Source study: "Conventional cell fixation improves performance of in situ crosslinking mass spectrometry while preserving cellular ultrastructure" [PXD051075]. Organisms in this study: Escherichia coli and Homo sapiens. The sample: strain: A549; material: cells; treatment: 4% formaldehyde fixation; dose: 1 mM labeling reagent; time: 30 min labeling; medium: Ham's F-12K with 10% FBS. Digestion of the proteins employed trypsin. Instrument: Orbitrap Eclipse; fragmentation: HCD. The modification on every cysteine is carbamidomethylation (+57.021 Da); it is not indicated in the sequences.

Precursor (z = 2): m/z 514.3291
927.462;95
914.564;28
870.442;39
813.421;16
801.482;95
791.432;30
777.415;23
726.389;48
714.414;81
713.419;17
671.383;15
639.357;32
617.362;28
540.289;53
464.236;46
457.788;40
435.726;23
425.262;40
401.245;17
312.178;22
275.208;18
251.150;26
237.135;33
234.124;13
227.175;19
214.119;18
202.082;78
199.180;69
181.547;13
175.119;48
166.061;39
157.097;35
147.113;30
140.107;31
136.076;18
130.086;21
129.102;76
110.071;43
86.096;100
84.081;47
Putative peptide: IIK[Propionyl]NEVKK
How sure: fair, 80%
Other candidates: LINAVELKK [speculative, 10%]
More than one peptide fits the precursor and some of the fragments.
Neutral mass: 1026.644 Da
Peaks accounted for (first sequence):
84.081: Imm-K-NH3
86.096: Imm-L/I
129.102: y1-H2O
130.086: y1-NH3
147.113: y1
199.180: a2
227.175: b2
275.208: y2
401.245: y6^2
457.788: y7^2
617.362: y5
801.482: y6
914.564: y7